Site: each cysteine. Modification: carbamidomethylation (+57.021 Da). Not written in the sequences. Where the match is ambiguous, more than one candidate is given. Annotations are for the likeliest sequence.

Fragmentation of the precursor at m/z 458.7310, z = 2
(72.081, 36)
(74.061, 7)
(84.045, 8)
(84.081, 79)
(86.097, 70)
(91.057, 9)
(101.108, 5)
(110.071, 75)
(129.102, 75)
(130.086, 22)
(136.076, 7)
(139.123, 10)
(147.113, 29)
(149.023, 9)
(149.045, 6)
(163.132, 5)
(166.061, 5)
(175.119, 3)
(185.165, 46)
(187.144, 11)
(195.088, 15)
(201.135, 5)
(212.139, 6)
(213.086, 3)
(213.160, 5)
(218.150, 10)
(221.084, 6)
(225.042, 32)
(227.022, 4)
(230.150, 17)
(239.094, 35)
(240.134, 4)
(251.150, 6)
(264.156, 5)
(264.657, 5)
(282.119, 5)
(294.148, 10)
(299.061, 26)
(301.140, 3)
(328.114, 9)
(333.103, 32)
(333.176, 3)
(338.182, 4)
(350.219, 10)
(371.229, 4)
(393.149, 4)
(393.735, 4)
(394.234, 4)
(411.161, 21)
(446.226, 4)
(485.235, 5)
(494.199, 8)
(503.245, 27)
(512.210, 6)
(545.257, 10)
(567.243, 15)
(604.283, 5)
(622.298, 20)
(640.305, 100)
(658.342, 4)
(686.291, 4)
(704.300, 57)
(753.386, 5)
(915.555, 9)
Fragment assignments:
mz,ion
147.113,y1 +K
294.148,y2 +M[Oxidation]
567.243,y5 +GSE
704.300,y6 +H
213.160,b2 +VI
350.219,b3 +H
129.102,y1-H2O
130.086,y1-NH3
230.150,y2-CH4SO
446.226,y4-CH4SO
503.245,y5-CH4SO
640.305,y6-CH4SO
686.291,y6-H2O
753.386,y7-CH4SO
185.165,a2
282.119,HGS internal
411.161,HGSE internal
72.081,imm. V
84.045,imm. E-H2O
84.081,imm. K-NH3
86.097,imm. L/I
101.108,imm. K
110.071,imm. H
Ranking:
* VIHGSEM[Oxidation]K - 0.99
Modified residues: oxidation on M7
Molecular formula: C38H65N11O13S
Intensity explained: 66%
Bonds covered: 4 of 7
Precursor neutral mass: 915.447 Da
Order taken from the database: V1-I2, G4-E6

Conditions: This sample is of Schistosoma mansoni origin. Conditions of this sample: material: male posterior third (back end); time: adult, 45 days after mouse infection; sex: male. Proteins were subjected to digestion with trypsin.